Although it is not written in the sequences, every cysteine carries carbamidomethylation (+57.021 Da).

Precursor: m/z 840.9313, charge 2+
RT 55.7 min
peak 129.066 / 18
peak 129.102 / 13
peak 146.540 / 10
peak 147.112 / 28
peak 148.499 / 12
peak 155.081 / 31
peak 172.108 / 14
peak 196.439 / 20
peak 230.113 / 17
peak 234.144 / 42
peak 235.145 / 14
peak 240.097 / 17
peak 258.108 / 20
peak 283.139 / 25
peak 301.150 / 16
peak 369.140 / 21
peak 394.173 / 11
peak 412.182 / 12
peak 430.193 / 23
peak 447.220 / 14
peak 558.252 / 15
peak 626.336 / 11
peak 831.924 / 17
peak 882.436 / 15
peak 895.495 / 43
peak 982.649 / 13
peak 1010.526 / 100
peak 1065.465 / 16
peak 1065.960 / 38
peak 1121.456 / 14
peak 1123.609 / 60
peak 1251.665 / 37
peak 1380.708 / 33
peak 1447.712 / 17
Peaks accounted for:
| m/z | ion |
|---|---|
| 147.11 | y1 |
| 234.14 | y2 |
| 895.50 | y8 |
| 1010.53 | y9 |
| 1123.61 | y10 |
| 1251.67 | y11 |
| 626.34 | y11++ |
| 1380.71 | y12 |
| 301.15 | b3 |
| 430.19 | b4 |
| 558.25 | b5 |
| 1447.71 | b13 |
| 129.10 | y1-H2O |
| 155.08 | b2-H2O |
| 283.14 | b3-H2O |
| 412.18 | b4-H2O |
| 831.92 | precursor-H2O++ |
| 230.11 | int. TQ |
| 240.10 | int. QE-H2O |
| 258.11 | int. QE |
Sequence: ATQEQIDSFRASLSK
Conf.: 99%
Modifications: none
Chemical formula: C71H117N21O26
Error: +0.1 ppm
Matched intensity: 71%
Bond coverage: 7 of 14
From protein: Phosphoglycerate kinase (PGK2, A0A671UGW5)
Protein positions: 142-156
Species: Sparus aurata
Measured neutral mass: 1679.848 Da

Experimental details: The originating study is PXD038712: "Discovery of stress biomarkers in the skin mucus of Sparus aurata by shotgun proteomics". The biological material was derived from Sparus aurata. Proteolysis was carried out with trypsin. MS used: Q Exactive.